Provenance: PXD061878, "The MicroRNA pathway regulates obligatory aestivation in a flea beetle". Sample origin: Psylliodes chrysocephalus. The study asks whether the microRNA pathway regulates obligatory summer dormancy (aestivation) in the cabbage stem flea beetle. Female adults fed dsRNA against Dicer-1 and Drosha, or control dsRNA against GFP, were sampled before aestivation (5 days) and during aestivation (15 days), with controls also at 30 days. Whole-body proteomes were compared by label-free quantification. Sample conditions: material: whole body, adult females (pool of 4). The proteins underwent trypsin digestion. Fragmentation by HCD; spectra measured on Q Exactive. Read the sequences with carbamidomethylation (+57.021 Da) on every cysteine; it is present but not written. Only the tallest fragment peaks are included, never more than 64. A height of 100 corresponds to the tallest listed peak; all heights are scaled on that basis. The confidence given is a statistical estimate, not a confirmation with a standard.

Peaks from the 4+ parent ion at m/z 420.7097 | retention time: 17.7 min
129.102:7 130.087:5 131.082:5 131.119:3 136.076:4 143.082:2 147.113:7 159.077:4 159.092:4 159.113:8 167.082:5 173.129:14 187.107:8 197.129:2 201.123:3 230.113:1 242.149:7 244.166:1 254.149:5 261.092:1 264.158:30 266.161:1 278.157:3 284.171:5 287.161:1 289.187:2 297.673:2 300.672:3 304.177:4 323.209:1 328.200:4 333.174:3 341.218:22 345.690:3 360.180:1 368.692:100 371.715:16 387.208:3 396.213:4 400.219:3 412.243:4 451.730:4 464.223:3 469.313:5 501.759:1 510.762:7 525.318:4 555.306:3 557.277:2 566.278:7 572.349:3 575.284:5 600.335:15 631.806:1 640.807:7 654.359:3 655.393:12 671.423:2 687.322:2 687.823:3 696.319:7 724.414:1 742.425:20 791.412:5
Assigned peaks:
  147.113 y1 +K
  284.171 y2 +H
  525.318 y5 +GAL
  654.359 y6 +E
  791.412 y7 +H
  396.213 y7++
  510.762 y9++ +TQ
  575.284 y10++ +E
  640.807 y11++ +M
  159.077 b2 +AS
  400.219 b4 +LQ
  129.102 y1-H2O
  130.087 y1-NH3
  266.161 y2-H2O
  387.208 y7-H2O++
  451.730 y8-NH3++
  501.759 y9-H2O++
  566.278 y10-H2O++
  631.806 y11-H2O++
  696.319 y12-NH3++
  254.149 b3-H2O
  131.082 a2
  244.166 a3
  242.149 int. GAL
First choice: ASLQMETQHEGALHK (confidence 0.99)
Mods: none
Molecular formula: C70H114N22O24S
Mass error: -0.0 ppm
Share of listed intensity explained: 25%
Bonds covered: 9 of 14
From protein: Titin (PSYICH_LOCUS13344, A0A9P0D1M7)
Protein positions: 1766-1780
Residues whose order the peaks leave open: A1-S2, L3-Q4, T7-Q8, G11-L13
Probable co-eluting peptide: VSWKPPK/2 at m/z 421.25, with b2 187.107, y3 341.218, y4 469.313, y5 655.393, y6 742.425